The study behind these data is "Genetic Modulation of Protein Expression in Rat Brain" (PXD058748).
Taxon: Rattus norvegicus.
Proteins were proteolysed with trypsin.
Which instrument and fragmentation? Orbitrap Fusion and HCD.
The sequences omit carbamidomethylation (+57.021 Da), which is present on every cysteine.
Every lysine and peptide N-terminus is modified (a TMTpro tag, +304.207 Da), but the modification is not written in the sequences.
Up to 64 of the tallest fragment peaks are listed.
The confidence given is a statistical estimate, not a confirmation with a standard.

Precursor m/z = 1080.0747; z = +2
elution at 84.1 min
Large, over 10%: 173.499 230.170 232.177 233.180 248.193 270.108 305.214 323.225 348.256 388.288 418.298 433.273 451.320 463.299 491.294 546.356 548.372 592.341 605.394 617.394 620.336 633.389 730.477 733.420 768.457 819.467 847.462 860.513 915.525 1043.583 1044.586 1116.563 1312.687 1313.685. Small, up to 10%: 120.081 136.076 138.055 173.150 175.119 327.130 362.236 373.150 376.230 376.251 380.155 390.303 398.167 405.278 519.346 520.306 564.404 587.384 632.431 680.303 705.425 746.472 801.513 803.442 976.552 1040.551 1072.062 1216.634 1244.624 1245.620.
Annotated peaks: y3 = 605.39 | y2 = 548.37 | b2 = 620.34 | b4 = 847.46 | y1 = 451.32 | cleaved tag = 305.21 | b1 = 491.29 | b3 = 733.42 | a1 = 463.30 | y4 = 768.46 | a4 = 819.47 | a2 = 592.34 | y7 = 1043.58 | y5 = 915.53 | b7 = 1116.56 | y10 = 1312.69 | int(PGD) = 270.11 | a9 = 1216.63 | b9 13C = 1245.62 | b9 = 1244.62 | a3 = 705.43 | int(PGDG) = 327.13 | int(PGDGA) = 398.17 | y3-H2O = 587.38 | immonium Y = 136.08 | immonium F = 120.08
Interpretation: WELNPGDGAFYGPK [0.99]
Elemental formula: C89[13C]14H149N19[15N]4O27
Precursor mass error: +0.2 ppm
Backbone bonds with an ion: 10 of 13
Measured neutral mass: 2158.135 Da